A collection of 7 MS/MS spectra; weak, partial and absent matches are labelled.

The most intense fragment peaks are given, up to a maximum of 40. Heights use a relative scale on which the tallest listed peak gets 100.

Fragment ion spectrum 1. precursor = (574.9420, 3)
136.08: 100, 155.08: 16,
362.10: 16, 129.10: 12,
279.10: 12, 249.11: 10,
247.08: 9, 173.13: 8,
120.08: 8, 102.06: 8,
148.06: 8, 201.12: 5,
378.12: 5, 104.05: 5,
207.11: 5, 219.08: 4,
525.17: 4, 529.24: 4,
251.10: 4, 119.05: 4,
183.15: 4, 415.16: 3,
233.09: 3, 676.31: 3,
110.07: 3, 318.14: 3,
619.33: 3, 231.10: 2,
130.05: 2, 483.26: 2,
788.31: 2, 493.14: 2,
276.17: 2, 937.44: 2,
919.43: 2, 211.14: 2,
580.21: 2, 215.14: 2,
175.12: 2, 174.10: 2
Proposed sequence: RQEN(deam)FAEEVMNQVK
ID confidence: 0.35
Also possible: RQ(deam)ENFAEEVMNQVK (confidence 0.15); other (confidence 0.50)
Positional isomers that this scan does not fully resolve.
Fragment matches for the first candidate:
* 129.10 = y1-H2O
* 120.08 = F immonium
* 102.06 = E immonium
* 104.05 = M immonium
* 529.24 = b4
* 676.31 = b5
* 619.33 = y5

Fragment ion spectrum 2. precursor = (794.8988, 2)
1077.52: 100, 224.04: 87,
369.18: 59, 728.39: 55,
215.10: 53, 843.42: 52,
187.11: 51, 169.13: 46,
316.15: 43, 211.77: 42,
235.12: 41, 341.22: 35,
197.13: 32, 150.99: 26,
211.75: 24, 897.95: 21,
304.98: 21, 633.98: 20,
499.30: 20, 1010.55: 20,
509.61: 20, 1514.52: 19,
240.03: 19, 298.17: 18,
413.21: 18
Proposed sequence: DVTPVPHN[+0.9840]GC[+71.0371]RPPK
ID confidence: 0.45
Also possible: other (confidence 0.55)
Fragment matches:
* 1077.52 = y9
* 728.39 = y6
* 215.10 = b2
* 843.42 = y7
* 187.11 = a2
* 169.13 = internal PV-CO
* 316.15 = b3
* 235.12 = internal PH
* 341.22 = y3
* 197.13 = internal PV

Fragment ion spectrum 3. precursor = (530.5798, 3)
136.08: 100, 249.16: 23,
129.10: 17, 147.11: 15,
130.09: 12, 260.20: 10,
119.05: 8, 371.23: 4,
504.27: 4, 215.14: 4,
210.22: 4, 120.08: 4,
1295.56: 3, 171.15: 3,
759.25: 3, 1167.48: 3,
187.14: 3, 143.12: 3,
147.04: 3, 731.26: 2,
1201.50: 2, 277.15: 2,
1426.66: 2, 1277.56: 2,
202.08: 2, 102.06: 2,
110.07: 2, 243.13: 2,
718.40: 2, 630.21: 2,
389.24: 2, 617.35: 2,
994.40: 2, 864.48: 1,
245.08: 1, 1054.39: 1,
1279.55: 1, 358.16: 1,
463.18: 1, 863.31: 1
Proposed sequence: YLEGEEITIDELK + a calcium ion in place of two protons (+37.947 Da) (site open)
ID confidence: 0.90
Fragment matches:
* 136.08 = Y immonium
* 249.16 = a2
* 129.10 = y1-H2O
* 147.11 = y1
* 130.09 = y1-NH3
* 260.20 = y2
* 371.23 = y3-H2O
* 504.27 = y4
* 215.14 = internal IT
* 1295.56 = y11-H2O
* 759.25 = b6
* 187.14 = internal IT-CO
* 731.26 = a6
* 1201.50 = b10
* 277.15 = b2
* 1426.66 = y12
* 102.06 = E immonium
* 243.13 = internal EI
* 718.40 = y6
* 630.21 = b5
* 389.24 = y3
* 617.35 = y5
* 245.08 = internal DE
* 358.16 = internal IDE

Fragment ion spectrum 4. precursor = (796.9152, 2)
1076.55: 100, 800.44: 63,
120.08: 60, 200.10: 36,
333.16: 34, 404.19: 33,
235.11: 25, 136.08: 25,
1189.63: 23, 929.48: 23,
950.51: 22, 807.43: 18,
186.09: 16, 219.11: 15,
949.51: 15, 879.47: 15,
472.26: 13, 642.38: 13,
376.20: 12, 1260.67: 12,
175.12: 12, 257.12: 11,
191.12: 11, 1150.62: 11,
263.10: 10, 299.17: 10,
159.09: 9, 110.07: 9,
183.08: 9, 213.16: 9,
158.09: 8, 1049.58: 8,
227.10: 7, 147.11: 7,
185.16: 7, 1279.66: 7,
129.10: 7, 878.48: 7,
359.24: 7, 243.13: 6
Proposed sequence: not identified

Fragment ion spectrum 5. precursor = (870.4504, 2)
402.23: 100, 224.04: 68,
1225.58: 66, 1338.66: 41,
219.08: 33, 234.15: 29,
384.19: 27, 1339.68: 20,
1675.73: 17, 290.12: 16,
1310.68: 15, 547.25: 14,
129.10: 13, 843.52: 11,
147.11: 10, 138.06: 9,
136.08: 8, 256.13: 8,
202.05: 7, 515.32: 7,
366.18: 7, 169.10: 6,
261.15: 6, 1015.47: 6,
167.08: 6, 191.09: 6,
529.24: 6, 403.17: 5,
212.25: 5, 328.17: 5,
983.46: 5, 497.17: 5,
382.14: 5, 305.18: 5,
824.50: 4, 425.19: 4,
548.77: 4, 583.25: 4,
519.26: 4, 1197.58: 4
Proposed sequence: GRNPQTGE(me)EIEIPASK
ID confidence: 0.40
Also possible: GRNPQTGEE(me)IEIPASK (confidence 0.40); other (confidence 0.20)
Positional isomers that this scan does not fully resolve.
Fragment matches for the first candidate:
* 402.23 = y4
* 1225.58 = b11
* 1338.66 = b12
* 234.15 = y2
* 384.19 = internal PQTG
* 1310.68 = a12
* 129.10 = y1-H2O
* 147.11 = y1
* 256.13 = internal PAS
* 515.32 = y5
* 169.10 = internal PA
* 328.17 = b3
* 983.46 = b9
* 305.18 = y3
* 548.77 = b10^2
* 1197.58 = a11

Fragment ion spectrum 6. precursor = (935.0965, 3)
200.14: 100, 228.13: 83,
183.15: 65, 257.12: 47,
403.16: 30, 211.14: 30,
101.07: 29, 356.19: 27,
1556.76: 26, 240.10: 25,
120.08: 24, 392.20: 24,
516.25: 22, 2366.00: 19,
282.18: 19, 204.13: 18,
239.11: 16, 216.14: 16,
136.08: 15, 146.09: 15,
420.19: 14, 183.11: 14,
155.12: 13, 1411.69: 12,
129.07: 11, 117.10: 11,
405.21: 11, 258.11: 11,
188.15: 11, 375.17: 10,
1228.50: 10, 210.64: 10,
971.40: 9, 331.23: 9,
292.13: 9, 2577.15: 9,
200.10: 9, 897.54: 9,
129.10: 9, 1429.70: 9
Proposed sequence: NIPIAGAAGDQQSALFGQAC(pam)FEEGMGK and a sodium ion in place of a proton (+21.982 Da), position not fixed by the fragments
ID confidence: 0.40
Also possible: other (confidence 0.60)
Fragment matches:
* 200.14 = a2
* 228.13 = b2
* 257.12 = internal GQA
* 101.07 = Q immonium
* 120.08 = F immonium
* 392.20 = y4
* 2366.00 = y23
* 282.18 = internal PIA
* 204.13 = y2
* 1411.69 = b15-H2O
* 375.17 = y4-NH3
* 971.40 = y8
* 200.10 = internal AGA
* 129.10 = y1-H2O
* 1429.70 = b15

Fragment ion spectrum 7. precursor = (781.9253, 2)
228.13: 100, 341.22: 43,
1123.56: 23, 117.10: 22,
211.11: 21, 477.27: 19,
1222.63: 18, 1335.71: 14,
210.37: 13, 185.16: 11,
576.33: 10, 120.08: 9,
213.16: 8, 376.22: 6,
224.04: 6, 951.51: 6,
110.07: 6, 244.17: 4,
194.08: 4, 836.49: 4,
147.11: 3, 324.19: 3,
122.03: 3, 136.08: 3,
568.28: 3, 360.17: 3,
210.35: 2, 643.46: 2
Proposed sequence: unidentified

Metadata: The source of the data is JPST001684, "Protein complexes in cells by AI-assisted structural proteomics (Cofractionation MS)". The specimen is from Bacillus subtilis subsp. subtilis str. 168. Proteolysis was carried out with trypsin. The experiment used Q Exactive as its mass spectrometer.